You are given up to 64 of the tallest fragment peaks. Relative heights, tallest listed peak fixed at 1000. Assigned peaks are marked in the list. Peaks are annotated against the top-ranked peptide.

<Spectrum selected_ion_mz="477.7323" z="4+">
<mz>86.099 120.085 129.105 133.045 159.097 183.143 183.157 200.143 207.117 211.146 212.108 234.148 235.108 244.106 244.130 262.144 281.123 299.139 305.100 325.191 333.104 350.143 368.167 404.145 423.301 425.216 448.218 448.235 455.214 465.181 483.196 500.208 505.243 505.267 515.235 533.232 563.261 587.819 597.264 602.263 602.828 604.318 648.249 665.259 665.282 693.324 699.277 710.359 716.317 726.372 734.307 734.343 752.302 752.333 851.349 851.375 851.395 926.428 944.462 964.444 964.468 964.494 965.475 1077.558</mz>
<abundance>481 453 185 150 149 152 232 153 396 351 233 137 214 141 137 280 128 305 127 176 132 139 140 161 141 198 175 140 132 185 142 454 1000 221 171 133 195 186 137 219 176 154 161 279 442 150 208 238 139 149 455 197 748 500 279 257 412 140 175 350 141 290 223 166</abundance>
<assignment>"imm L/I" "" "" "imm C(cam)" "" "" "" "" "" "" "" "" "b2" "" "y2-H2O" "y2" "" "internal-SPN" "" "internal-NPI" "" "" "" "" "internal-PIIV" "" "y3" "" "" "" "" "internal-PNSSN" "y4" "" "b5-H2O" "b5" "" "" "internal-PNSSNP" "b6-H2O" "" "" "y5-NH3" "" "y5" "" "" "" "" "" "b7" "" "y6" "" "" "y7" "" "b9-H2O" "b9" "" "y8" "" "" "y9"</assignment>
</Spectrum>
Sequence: FSPNSSNPIIVSC[+57.0215]GWDK
How sure: 0.99
Mods: carbamidomethylation on C13
Calculated mass: 1906.8883 Da
Precursor mass error: +6.1 ppm
Bond coverage: 11 of 16
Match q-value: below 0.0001
Species: Homo sapiens

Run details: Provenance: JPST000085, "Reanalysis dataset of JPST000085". Material from Homo sapiens was analysed. Sample details: strain: 585A1 induced pluripotent stem cell line; material: cells. Digested with trypsin. Instrument | TripleTOF 5600.